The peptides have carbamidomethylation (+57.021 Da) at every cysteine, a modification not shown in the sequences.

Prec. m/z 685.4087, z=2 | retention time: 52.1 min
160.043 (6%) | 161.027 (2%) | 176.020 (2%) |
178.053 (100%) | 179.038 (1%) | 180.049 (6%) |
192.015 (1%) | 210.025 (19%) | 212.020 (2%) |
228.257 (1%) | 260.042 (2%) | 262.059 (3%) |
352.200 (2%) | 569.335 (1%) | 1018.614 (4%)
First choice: TLHPAIHAGILAR (0.60)
Assigned peaks: 352.200 -> b3, 1018.614 -> y10

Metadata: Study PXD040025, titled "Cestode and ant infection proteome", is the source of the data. Derived from Temnothorax nylanderi. The study asks how the cestode Anomotaenia brevis changes its ant intermediate host Temnothorax nylanderi, which lives longer and changes behaviour and colour when infected. Haemolymph proteomes of infected ants and uninfected ants were compared to find parasite-secreted proteins and shifts in host proteins. The proteins underwent trypsin digestion. The spectra come from Q Exactive HF, and fragmentation was by HCD.